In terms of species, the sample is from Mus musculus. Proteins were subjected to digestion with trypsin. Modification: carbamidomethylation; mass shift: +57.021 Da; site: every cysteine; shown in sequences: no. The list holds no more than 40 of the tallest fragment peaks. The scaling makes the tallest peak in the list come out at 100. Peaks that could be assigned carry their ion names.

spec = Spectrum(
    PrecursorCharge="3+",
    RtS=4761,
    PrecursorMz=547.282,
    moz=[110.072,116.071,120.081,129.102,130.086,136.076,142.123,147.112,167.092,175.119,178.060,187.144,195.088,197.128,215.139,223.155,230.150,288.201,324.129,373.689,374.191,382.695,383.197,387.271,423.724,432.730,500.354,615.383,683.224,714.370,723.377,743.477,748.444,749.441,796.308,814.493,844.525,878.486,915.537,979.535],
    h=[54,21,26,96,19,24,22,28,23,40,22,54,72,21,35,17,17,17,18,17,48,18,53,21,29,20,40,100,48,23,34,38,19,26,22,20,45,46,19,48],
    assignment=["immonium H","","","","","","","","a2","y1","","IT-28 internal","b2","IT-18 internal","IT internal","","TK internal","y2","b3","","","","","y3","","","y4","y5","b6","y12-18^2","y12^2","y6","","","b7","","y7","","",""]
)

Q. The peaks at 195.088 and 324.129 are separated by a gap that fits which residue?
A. A difference of 129.041 is observed; it matches glutamate (E), residue mass 129.043.

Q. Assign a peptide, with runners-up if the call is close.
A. GHEEDDITKDIVLR (very high, 99%)

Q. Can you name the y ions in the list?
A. y1, y2, y3, y4, y5, y6, y7 and y12.

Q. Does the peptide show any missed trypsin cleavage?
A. The chain stayed uncut after K9, which makes 1.